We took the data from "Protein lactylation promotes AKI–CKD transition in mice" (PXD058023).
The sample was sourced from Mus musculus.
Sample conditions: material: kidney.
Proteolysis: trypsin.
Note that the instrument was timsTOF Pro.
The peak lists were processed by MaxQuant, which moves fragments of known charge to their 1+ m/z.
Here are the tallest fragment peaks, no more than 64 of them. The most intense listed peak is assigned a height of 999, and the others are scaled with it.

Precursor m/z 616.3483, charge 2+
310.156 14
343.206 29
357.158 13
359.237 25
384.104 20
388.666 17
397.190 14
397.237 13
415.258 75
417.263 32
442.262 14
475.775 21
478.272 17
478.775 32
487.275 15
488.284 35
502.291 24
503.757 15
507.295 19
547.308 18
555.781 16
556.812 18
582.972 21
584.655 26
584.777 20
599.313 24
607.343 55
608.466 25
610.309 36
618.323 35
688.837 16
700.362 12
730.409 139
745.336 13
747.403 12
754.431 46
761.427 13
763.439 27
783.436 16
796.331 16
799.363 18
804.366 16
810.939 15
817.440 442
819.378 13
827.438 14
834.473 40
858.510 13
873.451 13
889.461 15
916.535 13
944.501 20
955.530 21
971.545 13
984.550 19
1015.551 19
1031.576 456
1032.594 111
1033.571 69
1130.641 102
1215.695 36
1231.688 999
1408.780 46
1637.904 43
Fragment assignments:
359.237,y3
488.284,y4
730.409,y6
817.440,y7
1031.576,y8
1130.641,y9
415.258,b3
502.291,b4
873.451,b7
944.501,b8
599.313,y5-H2O
556.812,y9-H2O++
397.237,b3-H2O
607.343,precursor-H2O++
1231.688,precursor
Ranking:
* TVK[hydroxyisobutyryl]SLEEALR | 90%
Modified residues: hydroxyisobutyrylation on K3; Chemical formula: C53H94N14O19; Protein: Prostaglandin reductase 1 (Ptgr1, Q91YR9); Residues: 195-204; Taxon: Mus musculus; Precursor neutral mass: 1230.682 Da; Residues the ladder does not order: L5-E6, L9-R10